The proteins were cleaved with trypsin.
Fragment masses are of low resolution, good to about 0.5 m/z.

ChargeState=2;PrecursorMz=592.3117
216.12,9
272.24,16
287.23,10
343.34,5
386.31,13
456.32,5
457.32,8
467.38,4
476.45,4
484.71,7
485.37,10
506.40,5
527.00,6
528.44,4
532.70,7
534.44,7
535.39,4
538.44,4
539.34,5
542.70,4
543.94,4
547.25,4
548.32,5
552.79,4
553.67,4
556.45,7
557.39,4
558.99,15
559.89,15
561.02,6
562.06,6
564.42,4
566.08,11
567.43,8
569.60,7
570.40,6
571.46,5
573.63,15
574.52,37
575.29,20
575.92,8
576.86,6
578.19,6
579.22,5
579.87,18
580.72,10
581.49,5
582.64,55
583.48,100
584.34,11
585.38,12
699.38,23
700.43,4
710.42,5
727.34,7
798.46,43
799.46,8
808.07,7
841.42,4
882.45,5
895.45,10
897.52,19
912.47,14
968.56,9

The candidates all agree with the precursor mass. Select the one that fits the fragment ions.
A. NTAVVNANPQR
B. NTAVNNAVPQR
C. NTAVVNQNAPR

The answer is C, NTAVVNQNAPR.

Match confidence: high, 99%
Ion assignments:
272.24: y(2)
343.34: y(3)
457.32: y(4)
585.38: y(5)
699.38: y(6)
798.46: y(7)
897.52: y(8)
968.56: y(9)
216.12: b(2)
287.23: b(3)
386.31: b(4)
485.37: b(5)
727.34: b(7)
841.42: b(8)
912.47: b(9)
467.38: b(5)-18
710.42: b(7)-17
895.45: b(9)-17
583.48: precursor-18(2+)
700.43: y(6) isotope
799.46: y(7) isotope